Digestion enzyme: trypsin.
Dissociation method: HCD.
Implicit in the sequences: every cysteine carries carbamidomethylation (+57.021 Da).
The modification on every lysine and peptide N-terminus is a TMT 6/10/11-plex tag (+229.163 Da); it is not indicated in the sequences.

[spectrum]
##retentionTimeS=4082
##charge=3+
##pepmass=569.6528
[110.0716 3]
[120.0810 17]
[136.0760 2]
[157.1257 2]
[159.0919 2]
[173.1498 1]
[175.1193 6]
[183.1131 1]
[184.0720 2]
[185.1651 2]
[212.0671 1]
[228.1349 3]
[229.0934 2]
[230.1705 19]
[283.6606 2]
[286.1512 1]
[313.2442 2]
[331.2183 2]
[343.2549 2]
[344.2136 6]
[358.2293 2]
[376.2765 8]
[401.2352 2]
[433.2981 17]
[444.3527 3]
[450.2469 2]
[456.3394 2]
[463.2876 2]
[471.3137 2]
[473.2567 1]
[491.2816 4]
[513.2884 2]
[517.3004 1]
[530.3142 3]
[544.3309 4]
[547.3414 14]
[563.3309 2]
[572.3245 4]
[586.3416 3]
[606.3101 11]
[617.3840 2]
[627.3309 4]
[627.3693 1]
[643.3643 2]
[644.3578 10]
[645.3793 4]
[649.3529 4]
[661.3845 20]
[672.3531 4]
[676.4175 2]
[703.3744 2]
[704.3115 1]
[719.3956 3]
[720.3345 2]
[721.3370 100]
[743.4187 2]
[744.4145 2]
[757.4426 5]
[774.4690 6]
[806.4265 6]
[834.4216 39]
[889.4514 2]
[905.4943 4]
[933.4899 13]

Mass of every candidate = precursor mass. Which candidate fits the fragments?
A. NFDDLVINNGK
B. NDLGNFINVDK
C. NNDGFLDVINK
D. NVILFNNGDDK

A (NFDDLVINNGK). Matched b and y ions per candidate: 11 for A, 3 for B, 2 for C and 2 for D.

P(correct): 99%
Assignments:
120.0810 → immonium F
228.1349 → int IN
229.0934 → int NN
230.1705 → cleaved tag
344.2136 → b1
376.2765 → y1
433.2981 → y2
463.2876 → a2
491.2816 → b2
530.3142 → y3-NH3
547.3414 → y3
606.3101 → b3
644.3578 → y4-NH3
661.3845 → y4
704.3115 → b4-NH3
721.3370 → b4
757.4426 → y5-NH3
774.4690 → y5
806.4265 → a5
834.4216 → b5
905.4943 → a6
933.4899 → b6